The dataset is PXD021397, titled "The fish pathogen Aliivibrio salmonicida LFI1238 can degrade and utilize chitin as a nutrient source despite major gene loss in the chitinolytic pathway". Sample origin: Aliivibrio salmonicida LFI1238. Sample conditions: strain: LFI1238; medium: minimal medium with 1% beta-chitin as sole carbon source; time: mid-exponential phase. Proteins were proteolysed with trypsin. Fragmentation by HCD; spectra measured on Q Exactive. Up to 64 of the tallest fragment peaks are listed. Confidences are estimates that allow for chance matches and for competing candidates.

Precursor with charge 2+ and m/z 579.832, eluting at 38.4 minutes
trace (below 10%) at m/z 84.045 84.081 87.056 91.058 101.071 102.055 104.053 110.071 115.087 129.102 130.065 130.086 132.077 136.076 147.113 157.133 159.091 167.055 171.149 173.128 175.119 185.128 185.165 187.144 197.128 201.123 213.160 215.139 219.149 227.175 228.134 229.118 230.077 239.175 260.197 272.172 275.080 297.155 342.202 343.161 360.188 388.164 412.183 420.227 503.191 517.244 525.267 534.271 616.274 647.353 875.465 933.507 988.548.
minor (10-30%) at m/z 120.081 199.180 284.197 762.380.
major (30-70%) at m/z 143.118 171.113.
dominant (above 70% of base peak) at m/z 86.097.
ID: AVIIDINC[Carbamidomethyl]LK 0.99
Mods: carbamidomethylation on C8
Formula: C51H91N13O15S
Theoretical neutral mass: 1157.6478 Da
Intensity explained: 81%
Bonds covered: 8 of 9
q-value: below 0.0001
Precursor neutral mass: 1157.649 Da
Residues whose order the peaks leave open: A1-V2
Ion assignments:
- 86.097: immonium L/I
- 143.118: a2
- 171.113: b2
- 199.180: int(II-CO)
- 762.380: y6
- 284.197: b3
- 875.465: y7
- 227.175: int(II)
- 129.102: y1-H2O
- 647.353: y5
- 185.165: int(VI-CO)
- 534.271: y4
- 201.123: int(ID-CO)
- 84.081: immonium K-NH3
- 147.113: y1
- 342.202: int(IID)
- 420.227: y3
- 988.548: y8
- 229.118: int(ID)
- 130.086: y1-NH3
- 275.080: int(NC[Carbamidomethyl])
- 213.160: int(VI)
- 343.161: int(DIN)
- 388.164: int(INC[Carbamidomethyl])
- 87.056: immonium N
- 228.134: int(IN)
- 503.191: int(DINC[Carbamidomethyl])
- 260.197: y2
- 517.244: y4-NH3